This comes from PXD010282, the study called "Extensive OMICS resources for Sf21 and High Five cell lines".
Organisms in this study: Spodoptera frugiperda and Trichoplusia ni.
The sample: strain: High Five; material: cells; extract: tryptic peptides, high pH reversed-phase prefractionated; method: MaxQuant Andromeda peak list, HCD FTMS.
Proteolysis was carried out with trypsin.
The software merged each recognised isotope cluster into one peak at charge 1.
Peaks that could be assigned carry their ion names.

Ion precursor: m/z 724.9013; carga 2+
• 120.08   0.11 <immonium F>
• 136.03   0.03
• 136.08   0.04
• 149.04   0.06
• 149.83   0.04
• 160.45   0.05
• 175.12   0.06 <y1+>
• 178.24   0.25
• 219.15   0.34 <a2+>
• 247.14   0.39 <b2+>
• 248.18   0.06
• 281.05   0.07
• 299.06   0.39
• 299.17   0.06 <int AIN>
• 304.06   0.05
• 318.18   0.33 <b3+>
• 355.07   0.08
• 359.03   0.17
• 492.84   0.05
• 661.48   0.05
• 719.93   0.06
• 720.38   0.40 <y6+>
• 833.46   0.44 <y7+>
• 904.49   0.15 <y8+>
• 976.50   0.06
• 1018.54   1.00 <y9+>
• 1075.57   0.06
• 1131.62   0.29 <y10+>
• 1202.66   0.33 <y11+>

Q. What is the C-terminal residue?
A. R (arginine).

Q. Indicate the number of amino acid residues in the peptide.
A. It contains 13 residues.

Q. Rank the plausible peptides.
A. VFAINALTAEIMR (99%)

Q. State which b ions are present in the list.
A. b2 and b3.

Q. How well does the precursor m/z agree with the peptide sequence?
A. The m/z should be 724.9001 in theory, so the error is +1.6 ppm.